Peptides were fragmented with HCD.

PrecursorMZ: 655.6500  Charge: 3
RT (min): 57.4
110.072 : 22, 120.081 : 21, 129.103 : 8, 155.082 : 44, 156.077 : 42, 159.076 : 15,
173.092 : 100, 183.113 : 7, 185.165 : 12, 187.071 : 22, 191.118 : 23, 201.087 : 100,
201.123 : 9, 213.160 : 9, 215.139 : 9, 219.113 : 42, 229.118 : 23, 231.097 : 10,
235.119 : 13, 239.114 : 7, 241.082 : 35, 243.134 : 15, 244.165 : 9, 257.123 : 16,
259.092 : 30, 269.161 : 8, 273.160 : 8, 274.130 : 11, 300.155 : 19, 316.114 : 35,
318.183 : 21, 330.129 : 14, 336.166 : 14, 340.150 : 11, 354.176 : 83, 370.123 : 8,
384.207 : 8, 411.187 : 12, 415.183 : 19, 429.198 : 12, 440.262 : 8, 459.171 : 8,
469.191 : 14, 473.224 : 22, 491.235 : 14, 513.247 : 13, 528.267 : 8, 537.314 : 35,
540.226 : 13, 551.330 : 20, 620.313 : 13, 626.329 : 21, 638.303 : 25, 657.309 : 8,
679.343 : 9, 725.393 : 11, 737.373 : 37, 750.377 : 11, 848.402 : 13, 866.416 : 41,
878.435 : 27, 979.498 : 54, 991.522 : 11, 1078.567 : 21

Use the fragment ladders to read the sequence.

From precursor m/z 655.6500 and charge 3+, the neutral mass comes to 1963.928 Da.

y ions in order from the C-terminus, measured from water plus a proton (19.018):
y1 156.077: +137.059 = H
y2 257.123: +101.046 = T
y3 354.176: +97.053 = P
y4 491.235: +137.059 = H
y5 638.303: +147.068 = F
y6 737.373: +99.070 = V
y7 866.416: +129.043 = E
y8 979.498: +113.082 = L/I
y9 1078.567: +99.069 = V
From the final y ion to the whole peptide (MH+): 886.37 = residues left unassigned

Starting from a proton (1.007), the b series reads from the N-terminus:
b2 201.087: +200.080 = a gap that may be A + E (this step gives no order)
b3 330.129: +129.042 = E
b4 459.171: +129.042 = E

Given the precursor mass, the b ion at 459.171 and the y ion at 1078.567 break bonds that are 428.20 apart: residues left unassigned

From these steps alone: {200.080}EE{428.20}VLEVFHPTH. Any L could be I.

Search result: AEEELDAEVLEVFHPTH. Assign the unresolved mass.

The gap of 200.080 is AE, calculated 200.080.
The gap of 428.20 is LDAE, calculated 428.191.
The peptide's calculated mass is 1963.916 Da.

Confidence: 90%
Labelled peaks: 110.072 [imm H]; 120.081 [imm F]; 156.077 [y1]; 159.076 [int(DA-CO)]; 173.092 [a2]; 185.165 [int(VL-CO)]; 187.071 [int(DA)]; 201.087 [b2]; 201.123 [int(LD-CO)]; 213.160 [int(VL)]; 215.139 [int(EL-CO)]; 229.118 [int(LD)]; 231.097 [int(EE-CO)]; 235.119 [int(HP)]; 239.114 [y2-H2O]; 241.082 [int(EE-H2O)]; 243.134 [int(EL)]; 257.123 [y2]; 259.092 [int(EE)]; 300.155 [int(LDA)]; 316.114 [int(DAE)]; 330.129 [b3]; 336.166 [y3-H2O]; 354.176 [y3]; 415.183 [int(DAEV)]; 429.198 [int(ELDA)]; 459.171 [b4]; 473.224 [y4-H2O]; 491.235 [y4]; 513.247 [int(EVFH)]; 638.303 [y5]; 737.373 [y6]; 848.402 [y7-H2O]; 866.416 [y7]; 979.498 [y8]; 1078.567 [y9]